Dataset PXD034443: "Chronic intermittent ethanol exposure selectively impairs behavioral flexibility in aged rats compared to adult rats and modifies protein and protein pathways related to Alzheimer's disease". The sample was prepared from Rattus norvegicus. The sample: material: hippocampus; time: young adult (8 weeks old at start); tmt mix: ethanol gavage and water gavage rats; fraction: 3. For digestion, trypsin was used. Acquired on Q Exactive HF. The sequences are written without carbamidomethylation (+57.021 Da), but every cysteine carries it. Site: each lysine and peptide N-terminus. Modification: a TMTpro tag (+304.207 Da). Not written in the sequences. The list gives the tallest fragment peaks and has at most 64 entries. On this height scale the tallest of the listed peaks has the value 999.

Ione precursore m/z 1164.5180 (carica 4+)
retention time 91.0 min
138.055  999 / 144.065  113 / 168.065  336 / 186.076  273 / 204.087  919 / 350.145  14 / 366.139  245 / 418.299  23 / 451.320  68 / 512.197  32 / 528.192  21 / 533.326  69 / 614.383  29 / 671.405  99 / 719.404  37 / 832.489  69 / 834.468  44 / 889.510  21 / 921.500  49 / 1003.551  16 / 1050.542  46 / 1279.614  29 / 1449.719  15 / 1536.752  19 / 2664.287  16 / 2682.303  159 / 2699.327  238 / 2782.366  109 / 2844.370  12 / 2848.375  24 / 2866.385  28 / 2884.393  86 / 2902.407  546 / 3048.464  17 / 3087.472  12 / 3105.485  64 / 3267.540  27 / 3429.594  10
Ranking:
- LDWLGNCSGLNDESYGYK carrying about 1956 Da of N-glycan of unsettled composition (highly likely, 90%)
Observed mass: 4654.043 Da
Assignments: 138.055 -> HexNAc fragment oxonium, 144.065 -> HexNAc fragment oxonium, 168.065 -> HexNAc-2H2O oxonium, 186.076 -> HexNAc-H2O oxonium, 204.087 -> HexNAc oxonium, 366.139 -> HexHexNAc oxonium, 418.299 -> b1, 451.320 -> y1, 512.197 -> HexHexNAcFuc oxonium, 528.192 -> Hex2HexNAc oxonium, 533.326 -> b2, 614.383 -> y2, 671.405 -> y3, 719.404 -> b3, 832.489 -> b4, 834.468 -> y4, 889.510 -> b5, 921.500 -> y5, 1003.551 -> b6, 1050.542 -> y6, 1279.614 -> y8, 1449.719 -> y10, 1536.752 -> y11, 2699.327 -> Y0, 2902.407 -> Y1, 3048.464 -> Y1+Fuc, 3105.485 -> Y2, 3267.540 -> Y3, 3429.594 -> Y4